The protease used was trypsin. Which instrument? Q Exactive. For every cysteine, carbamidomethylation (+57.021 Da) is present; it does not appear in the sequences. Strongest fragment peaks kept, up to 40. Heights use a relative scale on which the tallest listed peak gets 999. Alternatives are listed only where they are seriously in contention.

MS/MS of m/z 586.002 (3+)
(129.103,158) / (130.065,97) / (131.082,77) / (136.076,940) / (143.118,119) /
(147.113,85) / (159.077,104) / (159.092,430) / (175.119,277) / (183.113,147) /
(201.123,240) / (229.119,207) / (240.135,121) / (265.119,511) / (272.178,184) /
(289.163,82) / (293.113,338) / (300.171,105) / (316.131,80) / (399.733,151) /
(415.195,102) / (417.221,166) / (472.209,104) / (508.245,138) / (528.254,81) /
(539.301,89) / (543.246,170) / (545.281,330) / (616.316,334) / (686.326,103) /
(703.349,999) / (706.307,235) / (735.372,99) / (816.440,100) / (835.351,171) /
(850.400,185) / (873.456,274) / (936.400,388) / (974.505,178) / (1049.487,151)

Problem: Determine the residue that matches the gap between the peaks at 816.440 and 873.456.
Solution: For a gap of 57.016, the match is glycine (G), with residue mass 57.021.

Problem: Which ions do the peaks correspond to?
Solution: 131.08: int(TG-CO), 159.08: int(TG), 159.09: imm. W, 175.12: y1+, 183.11: int(IS-H2O), 201.12: int(IS), 240.14: b2-NH3+, 272.18: int(WL-CO), 289.16: y2+, 300.17: int(WL), 415.20: int(SAQQ), 417.22: y3+, 528.25: y4-NH3+, 539.30: b4-NH3+, 545.28: y4+, 616.32: y5+, 686.33: y6-NH3+, 703.35: y6+, 816.44: y7+, 873.46: y8+, 974.51: y9+

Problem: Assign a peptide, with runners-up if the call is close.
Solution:
1) QKWLLLTGISAQQNR	very high, 99%
Apparently also in the isolation window: YEVEWITEYACHR, 3+, precursor 585.93. Ions: 293.11: b2+, 472.21: y3+, 543.25: y4+, 706.31: y5+, 835.35: y6+, 936.40: y7+, 1049.49: y8+